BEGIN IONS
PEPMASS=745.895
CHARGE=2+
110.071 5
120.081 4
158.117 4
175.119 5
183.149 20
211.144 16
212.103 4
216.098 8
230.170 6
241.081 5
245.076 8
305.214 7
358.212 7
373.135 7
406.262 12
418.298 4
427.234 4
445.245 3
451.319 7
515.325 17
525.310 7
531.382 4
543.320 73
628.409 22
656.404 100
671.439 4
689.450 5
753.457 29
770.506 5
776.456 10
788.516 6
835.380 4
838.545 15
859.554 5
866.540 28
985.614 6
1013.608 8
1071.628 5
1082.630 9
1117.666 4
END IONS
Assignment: (tmtpro)-THLPIFSQED [confident, 99%]
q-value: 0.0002
Protein match: Ectonucleotide pyrophosphatase/phosphodiesterase family member 1 (Enpp1, P06802)
Neutral mass: 1489.775 Da
Residues the ladder does not order: S7-D10
Fragment ions: 835.380 = y7, 406.262 = b1, 543.320 = b2, 656.404 = b3, 753.457 = b4, 866.540 = b5, 1013.608 = b6, 245.076 = y2-18, 373.135 = y3-18, 525.310 = b2-18, 1082.630 = b7-18, 515.325 = a2, 628.409 = a3, 838.545 = a5, 985.614 = a6, 183.149 = internal-LP-28, 211.144 = internal-LP, 216.098 = internal-SQ, 358.212 = internal-PIF, 445.245 = internal-PIFS, 110.071 = imm. H, 120.081 = imm. F, 305.214 = intact tag

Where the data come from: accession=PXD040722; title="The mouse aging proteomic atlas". Sample organism: Mus musculus. The sample: strain: C57BL/6J; genotype: wild type; mixed in run: ages 6, 15, 24 and 30 months. The sample was digested using trypsin. Analysis was carried out on Orbitrap Fusion Lumos.